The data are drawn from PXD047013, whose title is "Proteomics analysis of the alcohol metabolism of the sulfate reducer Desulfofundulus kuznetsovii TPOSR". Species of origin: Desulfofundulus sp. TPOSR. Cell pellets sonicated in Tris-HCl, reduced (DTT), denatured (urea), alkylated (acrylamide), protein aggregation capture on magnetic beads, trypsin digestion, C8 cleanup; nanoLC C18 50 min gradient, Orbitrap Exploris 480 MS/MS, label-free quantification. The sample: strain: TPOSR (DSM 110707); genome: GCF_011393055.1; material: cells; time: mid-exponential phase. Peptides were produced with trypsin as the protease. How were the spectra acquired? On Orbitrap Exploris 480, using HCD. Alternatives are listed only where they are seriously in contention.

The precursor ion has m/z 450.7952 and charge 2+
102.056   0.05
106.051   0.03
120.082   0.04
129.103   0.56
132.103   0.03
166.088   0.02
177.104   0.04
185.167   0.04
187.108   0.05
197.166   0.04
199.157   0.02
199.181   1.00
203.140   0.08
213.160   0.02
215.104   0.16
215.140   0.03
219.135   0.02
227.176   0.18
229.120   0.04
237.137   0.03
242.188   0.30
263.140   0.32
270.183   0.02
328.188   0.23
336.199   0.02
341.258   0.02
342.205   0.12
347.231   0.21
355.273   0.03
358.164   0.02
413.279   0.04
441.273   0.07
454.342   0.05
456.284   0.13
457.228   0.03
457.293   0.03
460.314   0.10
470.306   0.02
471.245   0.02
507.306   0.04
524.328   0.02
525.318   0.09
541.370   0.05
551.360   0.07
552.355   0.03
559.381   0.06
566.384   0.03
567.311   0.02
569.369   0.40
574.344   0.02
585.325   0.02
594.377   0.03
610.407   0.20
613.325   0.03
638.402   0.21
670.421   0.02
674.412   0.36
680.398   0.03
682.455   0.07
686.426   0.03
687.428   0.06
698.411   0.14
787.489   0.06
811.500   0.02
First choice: LIDVIKIS [95%]
PTMs: none
Molecular formula: C42H77N9O12
Calculated mass: 899.5692 Da
Error: +7.4 ppm
Share of listed intensity explained: 45%
Cleavages seen: 7 of 7
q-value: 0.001
Measured neutral mass: 899.576 Da
Termini: one end was not made by the enzyme
Order not shown by the fragments: none
Ion assignments: y1 +S 106.051 | y2 +I 219.135 | y3 +K 347.231 | y4 +I 460.314 | y5 +V 559.381 | y6 +D 674.412 | y7 +I 787.489 | b2 +LI 227.176 | b3 +D 342.205 | b4 +V 441.273 | b6 +IK 682.455 | y5-H2O 541.370 | a2 199.181 | a4 413.279 | internal-IDV 328.188 | internal-VIK 341.258 | internal-IKI 355.273 | internal-VIKI 454.342 | internal-DVIK 456.284